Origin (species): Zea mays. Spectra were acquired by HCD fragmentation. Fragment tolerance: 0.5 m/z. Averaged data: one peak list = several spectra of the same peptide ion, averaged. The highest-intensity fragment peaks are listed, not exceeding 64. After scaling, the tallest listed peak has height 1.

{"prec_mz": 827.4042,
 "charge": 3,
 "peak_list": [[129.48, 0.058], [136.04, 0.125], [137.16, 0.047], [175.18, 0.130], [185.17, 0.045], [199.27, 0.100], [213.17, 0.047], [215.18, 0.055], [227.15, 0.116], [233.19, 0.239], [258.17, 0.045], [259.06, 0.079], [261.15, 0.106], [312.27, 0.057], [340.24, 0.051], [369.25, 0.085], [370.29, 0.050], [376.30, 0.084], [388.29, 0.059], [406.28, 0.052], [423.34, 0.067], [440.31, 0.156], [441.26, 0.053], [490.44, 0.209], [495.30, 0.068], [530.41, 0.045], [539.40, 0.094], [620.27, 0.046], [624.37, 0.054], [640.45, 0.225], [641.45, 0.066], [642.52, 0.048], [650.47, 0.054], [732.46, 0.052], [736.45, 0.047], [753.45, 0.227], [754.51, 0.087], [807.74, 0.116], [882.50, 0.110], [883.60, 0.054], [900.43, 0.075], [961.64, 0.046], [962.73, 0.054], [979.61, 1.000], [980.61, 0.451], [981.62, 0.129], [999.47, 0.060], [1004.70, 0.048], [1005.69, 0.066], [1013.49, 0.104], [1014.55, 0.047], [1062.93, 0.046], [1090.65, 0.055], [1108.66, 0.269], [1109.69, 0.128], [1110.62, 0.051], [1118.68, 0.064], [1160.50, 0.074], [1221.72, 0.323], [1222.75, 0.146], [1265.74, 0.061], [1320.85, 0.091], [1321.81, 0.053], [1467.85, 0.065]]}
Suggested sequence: IFDSYEEEFVLEPEITVAGHR
Posterior probability: 99%
Theoretical neutral mass: 2479.1907 Da
Intensity explained: 70%
Identified fragments: y1 175.18, y2 312.27, y3 369.25, y3²⁺ 185.17, y4 440.31, y5 539.40, y6 640.45, y7 753.45, y8 882.50, y9 979.61, y10 1108.66, y11 1221.72, y12 1320.85, y13 1467.85, b2 261.15, b3 376.30, b8 1013.49, b9 1160.50, y4-NH3 423.34, y7-NH3 736.45, y9-H2O 961.64, y10-H2O 1090.65, a2 233.19, Y immonium 136.04, y4 isotope 441.26, y6 isotope 641.45, y7 isotope 754.51, y8 isotope 883.60, y9 isotope 980.61, b8 isotope 1014.55, y10 isotope 1109.69, y11 isotope 1222.75, y12 isotope 1321.81